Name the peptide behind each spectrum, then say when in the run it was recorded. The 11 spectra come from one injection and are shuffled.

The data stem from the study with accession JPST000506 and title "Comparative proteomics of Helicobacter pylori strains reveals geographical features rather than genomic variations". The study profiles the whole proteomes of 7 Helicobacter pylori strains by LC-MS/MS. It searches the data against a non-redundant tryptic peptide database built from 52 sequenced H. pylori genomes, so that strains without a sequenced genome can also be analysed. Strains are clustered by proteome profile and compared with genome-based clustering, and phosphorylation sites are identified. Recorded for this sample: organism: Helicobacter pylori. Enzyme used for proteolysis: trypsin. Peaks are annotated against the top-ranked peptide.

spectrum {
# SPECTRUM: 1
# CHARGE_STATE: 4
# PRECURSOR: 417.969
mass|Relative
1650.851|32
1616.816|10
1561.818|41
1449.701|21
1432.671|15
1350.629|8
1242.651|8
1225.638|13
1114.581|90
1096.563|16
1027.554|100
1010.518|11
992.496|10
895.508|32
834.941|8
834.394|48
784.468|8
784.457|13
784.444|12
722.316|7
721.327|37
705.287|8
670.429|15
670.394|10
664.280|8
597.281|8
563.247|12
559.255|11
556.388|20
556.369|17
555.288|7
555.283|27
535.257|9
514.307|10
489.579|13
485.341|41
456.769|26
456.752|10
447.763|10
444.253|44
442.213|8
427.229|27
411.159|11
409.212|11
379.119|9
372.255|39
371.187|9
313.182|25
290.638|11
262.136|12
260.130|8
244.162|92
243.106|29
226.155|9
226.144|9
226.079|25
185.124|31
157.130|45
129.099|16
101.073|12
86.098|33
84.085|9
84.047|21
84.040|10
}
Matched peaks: 244.162 y2 +PK; 372.255 y3 +K; 485.341 y4 +I; 556.388 y5 +A; 670.429 y6 +N; 784.468 y7 +N; 456.769 y8^2 +Q; 1027.554 y9 +D; 1114.581 y10 +S; 1242.651 y11 +Q; 313.182 b3 +ALQ; 427.229 b4 +N; 555.288 b5 +Q; 226.155 y2-H2O; 895.508 y8-NH3; 1010.518 y9-NH3; 1096.563 y10-H2O; 1225.638 y11-NH3; 409.212 b4-H2O; 834.941 p^2; 243.106 internal QN; 86.098 immonium L/I
Possible identities: {"ALQNQSDQNNAIKPK": 0.99}
RT: 89.3 min

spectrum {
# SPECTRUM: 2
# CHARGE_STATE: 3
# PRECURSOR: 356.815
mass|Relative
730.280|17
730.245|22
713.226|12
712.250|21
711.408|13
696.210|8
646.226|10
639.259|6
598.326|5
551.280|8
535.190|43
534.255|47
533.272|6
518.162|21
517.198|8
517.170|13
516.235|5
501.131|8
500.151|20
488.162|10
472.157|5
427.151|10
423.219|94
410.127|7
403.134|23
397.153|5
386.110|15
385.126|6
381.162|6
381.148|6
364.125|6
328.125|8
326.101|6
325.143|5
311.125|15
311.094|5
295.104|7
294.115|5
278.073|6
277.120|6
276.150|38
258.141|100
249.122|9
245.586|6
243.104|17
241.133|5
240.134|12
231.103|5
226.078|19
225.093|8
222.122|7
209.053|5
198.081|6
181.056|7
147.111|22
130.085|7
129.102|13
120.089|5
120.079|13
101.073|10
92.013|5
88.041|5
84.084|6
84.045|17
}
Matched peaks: 147.111 y1 +K; 276.150 y2 +E; 423.219 y3 +F; 551.280 y4 +Q; 243.104 b2 +QN; 403.134 b3 +C(cam); 518.162 b4 +D; 646.226 b5 +Q; 129.102 y1-H2O; 130.085 y1-NH3; 258.141 y2-H2O; 533.272 y4-H2O; 534.255 y4-NH3; 325.143 y5-NH3^2; 225.093 b2-H2O; 226.078 b2-NH3; 385.126 b3-H2O; 386.110 b3-NH3; 500.151 b4-H2O; 501.131 b4-NH3; 84.045 immonium E-H2O; 120.079 immonium F
Possible identities: {"QNC(cam)DQFEK": 0.99}
RT: 88.0 min

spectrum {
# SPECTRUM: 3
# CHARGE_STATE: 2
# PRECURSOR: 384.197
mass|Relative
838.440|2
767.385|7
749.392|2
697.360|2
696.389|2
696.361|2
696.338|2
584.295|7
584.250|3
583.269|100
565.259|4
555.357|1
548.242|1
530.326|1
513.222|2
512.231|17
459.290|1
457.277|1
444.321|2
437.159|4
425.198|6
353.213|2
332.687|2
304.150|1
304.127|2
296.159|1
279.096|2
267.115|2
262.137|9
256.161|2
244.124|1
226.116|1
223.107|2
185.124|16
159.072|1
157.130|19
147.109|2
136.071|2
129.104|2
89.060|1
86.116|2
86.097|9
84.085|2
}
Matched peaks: 147.109 y1 +K; 262.137 y2 +D; 425.198 y3 +Y; 512.231 y4 +S; 583.269 y5 +A; 696.361 y6 +L; 185.124 b2 +AL; 256.161 b3 +A; 244.124 y2-H2O; 565.259 y5-H2O; 157.130 a2; 767.385 p; 279.096 internal YD; 86.097 immonium L/I
Possible identities: {"ALASYDK": 0.99}
RT: 91.9 min

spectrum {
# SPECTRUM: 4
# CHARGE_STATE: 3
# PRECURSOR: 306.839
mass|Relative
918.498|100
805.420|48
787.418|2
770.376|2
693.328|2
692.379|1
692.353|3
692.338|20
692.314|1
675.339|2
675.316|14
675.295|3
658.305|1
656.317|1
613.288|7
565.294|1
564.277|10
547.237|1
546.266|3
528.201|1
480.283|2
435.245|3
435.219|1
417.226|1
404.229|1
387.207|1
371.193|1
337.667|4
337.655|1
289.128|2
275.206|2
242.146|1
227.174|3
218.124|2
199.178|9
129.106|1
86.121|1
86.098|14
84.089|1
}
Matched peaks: 275.206 y2 +KK; 218.124 y3^2 +C(cam); 564.277 y4 +E; 692.338 y5 +Q; 805.420 y6 +I; 227.174 b2 +II; 417.226 y3-H2O; 546.266 y4-H2O; 675.316 y5-NH3; 337.667 y5-H2O^2; 787.418 y6-H2O; 199.178 a2; 918.498 p; 371.193 internal IQE; 86.098 immonium L/I
Possible identities: {"IIQEC(cam)KK": 0.99}
RT: 58.4 min

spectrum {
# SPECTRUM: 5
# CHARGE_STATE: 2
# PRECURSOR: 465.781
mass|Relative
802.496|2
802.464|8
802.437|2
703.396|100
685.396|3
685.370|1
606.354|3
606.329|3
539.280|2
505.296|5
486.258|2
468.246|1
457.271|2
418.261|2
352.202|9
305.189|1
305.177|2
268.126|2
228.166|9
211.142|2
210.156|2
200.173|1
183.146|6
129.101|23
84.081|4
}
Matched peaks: 305.177 y3 +SAK; 418.261 y4 +L; 505.296 y5 +S; 606.354 y6 +T; 703.396 y7 +P; 352.202 y7^2; 802.464 y8 +V; 228.166 b2 +KV; 129.101 y1-H2O; 685.396 y7-H2O; 211.142 b2-NH3; 305.189 b6-NH3^2; 200.173 a2; 457.271 p-NH3^2; 486.258 internal PTSLS; 84.081 immonium K-NH3
Possible identities: {"KVPTSLSAK": 0.99}
RT: 90.4 min

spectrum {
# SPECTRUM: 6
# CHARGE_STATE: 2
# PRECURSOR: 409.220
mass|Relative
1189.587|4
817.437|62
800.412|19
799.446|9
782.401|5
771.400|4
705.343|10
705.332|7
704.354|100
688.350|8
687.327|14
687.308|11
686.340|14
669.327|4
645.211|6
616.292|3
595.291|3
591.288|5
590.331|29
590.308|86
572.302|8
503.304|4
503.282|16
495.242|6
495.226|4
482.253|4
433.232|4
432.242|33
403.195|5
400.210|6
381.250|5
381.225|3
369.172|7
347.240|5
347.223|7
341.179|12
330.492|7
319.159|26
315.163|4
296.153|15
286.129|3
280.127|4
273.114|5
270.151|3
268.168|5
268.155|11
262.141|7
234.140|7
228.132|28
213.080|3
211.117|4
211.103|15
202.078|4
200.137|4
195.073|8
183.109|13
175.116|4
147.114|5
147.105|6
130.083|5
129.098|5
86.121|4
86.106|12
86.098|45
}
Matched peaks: 147.114 y1 +K; 262.141 y2 +D; 319.159 y3 +G; 432.242 y4 +L; 503.282 y5 +A; 590.308 y6 +S; 704.354 y7 +N; 228.132 b2 +LN; 315.163 b3 +S; 130.083 y1-NH3; 572.302 y6-H2O; 686.340 y7-H2O; 687.327 y7-NH3; 211.103 b2-NH3; 369.172 b4-NH3; 482.253 b5-NH3; 200.137 a2; 400.210 p-H2O^2; 817.437 p; 86.098 immonium L/I
Possible identities: {"LNSALGDK": 0.99}
RT: 88.7 min

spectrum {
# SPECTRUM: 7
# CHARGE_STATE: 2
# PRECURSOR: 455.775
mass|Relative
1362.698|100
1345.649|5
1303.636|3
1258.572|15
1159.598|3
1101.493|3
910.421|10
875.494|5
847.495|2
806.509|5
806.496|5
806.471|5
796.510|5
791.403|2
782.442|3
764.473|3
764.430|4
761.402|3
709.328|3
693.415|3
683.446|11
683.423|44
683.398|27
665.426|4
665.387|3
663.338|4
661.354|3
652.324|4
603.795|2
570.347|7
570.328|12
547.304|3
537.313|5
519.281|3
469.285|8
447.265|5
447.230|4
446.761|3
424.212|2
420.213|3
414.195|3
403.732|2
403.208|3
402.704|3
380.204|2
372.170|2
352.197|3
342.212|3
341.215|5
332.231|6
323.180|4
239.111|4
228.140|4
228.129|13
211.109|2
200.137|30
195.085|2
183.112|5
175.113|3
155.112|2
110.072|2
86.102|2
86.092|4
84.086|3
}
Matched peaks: 332.231 y3 +GKK; 469.285 y4 +H; 570.328 y5 +T; 683.423 y6 +L; 342.212 y6^2; 796.510 y7 +I; 228.129 b2 +NI; 341.215 b3 +L; 764.430 b7; 211.109 b2-NH3; 200.137 a2; 446.761 p-H2O^2; 447.265 p-NH3^2; 323.180 internal HGK; 352.197 internal LTH; 110.072 immonium H
Possible identities: {"NILTHGKK": 0.99}
RT: 63.6 min

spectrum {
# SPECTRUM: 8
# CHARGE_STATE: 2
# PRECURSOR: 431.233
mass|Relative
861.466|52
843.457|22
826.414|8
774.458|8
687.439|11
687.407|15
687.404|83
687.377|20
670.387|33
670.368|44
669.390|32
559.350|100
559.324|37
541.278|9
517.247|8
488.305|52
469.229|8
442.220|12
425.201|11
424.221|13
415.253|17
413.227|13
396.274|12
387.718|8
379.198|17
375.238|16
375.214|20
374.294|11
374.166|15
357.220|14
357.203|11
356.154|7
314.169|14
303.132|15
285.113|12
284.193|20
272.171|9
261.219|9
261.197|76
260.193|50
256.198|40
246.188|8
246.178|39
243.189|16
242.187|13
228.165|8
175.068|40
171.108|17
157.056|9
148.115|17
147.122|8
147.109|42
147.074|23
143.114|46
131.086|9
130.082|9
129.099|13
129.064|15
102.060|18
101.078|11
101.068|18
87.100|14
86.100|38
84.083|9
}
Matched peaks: 246.178 y2 +VK; 488.305 y4 +LE; 559.350 y5 +A; 687.404 y6 +Q; 387.718 y7^2 +S; 303.132 b3 +SSQ; 374.166 b4 +A; 357.220 y3-H2O; 669.390 y6-H2O; 670.368 y6-NH3; 356.154 b4-H2O; 147.074 a2; 861.466 p; 314.169 internal ALE
Possible identities: {"SSQALEVK": 0.99}
RT: 91.3 min

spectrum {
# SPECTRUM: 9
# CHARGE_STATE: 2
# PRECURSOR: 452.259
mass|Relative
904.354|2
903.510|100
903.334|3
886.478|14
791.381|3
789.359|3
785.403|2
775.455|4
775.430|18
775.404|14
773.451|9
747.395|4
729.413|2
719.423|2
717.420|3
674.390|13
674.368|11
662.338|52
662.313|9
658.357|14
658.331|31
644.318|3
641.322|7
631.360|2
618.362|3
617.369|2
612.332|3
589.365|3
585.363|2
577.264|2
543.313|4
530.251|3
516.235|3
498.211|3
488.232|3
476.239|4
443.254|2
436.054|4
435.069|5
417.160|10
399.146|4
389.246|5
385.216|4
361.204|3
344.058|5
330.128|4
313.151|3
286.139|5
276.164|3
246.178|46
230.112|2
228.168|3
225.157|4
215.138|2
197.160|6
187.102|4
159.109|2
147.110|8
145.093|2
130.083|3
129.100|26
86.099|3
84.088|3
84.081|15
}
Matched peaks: 246.178 y2 +VK; 361.204 y3 +D; 476.239 y4 +D; 662.338 y6 +SV; 775.430 y7 +I; 543.313 b5; 658.331 b6 +D; 230.112 y4-NH3^2; 644.318 y6-H2O; 225.157 b2-NH3; 641.322 b6-NH3; 443.254 p-H2O^2; 903.510 p; 330.128 internal VDD; 417.160 internal SVDD; 84.081 immonium K-NH3; 86.099 immonium L/I
Possible identities: {"KISVDDVK": 0.99}
RT: 103.0 min

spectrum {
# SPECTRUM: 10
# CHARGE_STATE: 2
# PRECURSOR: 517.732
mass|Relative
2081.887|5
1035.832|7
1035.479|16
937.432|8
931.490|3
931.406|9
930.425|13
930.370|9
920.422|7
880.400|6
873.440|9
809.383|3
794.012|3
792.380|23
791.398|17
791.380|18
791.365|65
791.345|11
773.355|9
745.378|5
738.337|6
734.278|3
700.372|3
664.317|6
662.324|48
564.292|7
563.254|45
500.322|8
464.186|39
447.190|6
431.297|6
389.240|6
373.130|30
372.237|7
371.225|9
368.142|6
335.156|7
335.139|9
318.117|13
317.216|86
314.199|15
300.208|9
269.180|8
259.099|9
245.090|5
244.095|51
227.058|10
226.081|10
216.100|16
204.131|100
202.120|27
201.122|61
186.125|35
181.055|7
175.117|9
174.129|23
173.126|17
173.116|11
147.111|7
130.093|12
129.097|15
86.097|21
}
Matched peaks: 175.117 y1 +R; 335.156 y2 +C(cam); 464.186 y3 +E; 563.254 y4 +V; 662.324 y5 +V; 791.365 y6 +E; 920.422 y7 +E; 244.095 b2 +NE; 373.130 b3 +E; 318.117 y2-NH3; 773.355 y6-H2O; 226.081 b2-H2O; 216.100 a2
Possible identities: {"NEEVVEC(cam)R": 0.99}
RT: 91.6 min

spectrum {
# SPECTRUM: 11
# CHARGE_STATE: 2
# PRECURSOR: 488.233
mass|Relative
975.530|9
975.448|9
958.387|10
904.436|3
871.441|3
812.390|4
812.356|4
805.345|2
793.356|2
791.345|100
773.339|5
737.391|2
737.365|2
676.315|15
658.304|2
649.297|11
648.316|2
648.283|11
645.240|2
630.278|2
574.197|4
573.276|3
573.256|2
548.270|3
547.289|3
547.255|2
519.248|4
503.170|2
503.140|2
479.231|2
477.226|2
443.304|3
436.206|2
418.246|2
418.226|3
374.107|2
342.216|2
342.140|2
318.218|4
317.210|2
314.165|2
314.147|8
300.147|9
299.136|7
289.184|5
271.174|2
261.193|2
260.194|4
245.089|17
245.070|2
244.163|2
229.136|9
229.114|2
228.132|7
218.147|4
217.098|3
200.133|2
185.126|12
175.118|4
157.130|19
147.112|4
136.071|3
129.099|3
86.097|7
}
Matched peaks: 147.112 y1 +K; 218.147 y2 +A; 289.184 y3 +A; 418.226 y4 +E; 676.315 y6 +EE; 791.345 y7 +D; 904.436 y8 +L; 185.126 b2 +AL; 271.174 y3-H2O; 658.304 y6-H2O; 773.339 y7-H2O; 157.130 a2; 479.231 p-H2O^2; 86.097 immonium L/I
Possible identities: {"ALDEEEAAK": 0.99}
RT: 86.0 min